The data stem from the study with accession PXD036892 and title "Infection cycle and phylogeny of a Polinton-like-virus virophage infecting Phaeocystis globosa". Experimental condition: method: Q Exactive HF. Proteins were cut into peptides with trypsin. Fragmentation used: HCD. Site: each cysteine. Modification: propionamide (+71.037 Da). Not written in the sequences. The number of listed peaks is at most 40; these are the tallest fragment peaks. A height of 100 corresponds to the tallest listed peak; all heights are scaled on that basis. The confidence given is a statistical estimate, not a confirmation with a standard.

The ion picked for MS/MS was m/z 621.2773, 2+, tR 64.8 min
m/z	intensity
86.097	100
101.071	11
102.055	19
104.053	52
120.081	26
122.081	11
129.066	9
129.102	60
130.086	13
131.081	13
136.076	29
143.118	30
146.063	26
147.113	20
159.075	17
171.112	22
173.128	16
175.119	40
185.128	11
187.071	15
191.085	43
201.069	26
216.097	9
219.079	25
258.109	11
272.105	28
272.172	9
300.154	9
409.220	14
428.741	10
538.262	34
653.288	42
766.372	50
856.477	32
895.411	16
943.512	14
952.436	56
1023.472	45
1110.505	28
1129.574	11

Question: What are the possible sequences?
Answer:
1) MSAGELDESFR, 0.99

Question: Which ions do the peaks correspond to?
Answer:
mz,ion
86.097,imm L/I
952.436,y8
104.053,imm M
766.372,y6
1023.472,y9
191.085,a2
653.288,y5
175.119,y1
538.262,y4
1110.505,y10
272.105,b3-18
120.081,imm F
201.069,b2-18
219.079,b2
102.055,imm E
159.075,internal-SA
895.411,y7
187.071,internal-GE
409.220,y3
131.081,internal-SA-28
258.109,internal-AGE
101.071,internal-AG-28
300.154,internal-GEL
129.066,internal-AG
216.097,internal-SAG

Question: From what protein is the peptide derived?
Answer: Uncharacterized protein (PANT1444_LOCUS21128, A0A7S0I5H1, Phaeocystis antarctica), residues 35 to 45.

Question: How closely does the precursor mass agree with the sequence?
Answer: Against the calculated m/z of 621.2770, the error is +0.5 ppm.

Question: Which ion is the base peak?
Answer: Peak m/z 86.097 -> imm L/I: the immonium ion of leucine or isoleucine.

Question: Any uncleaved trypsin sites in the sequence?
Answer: No missed cleavages.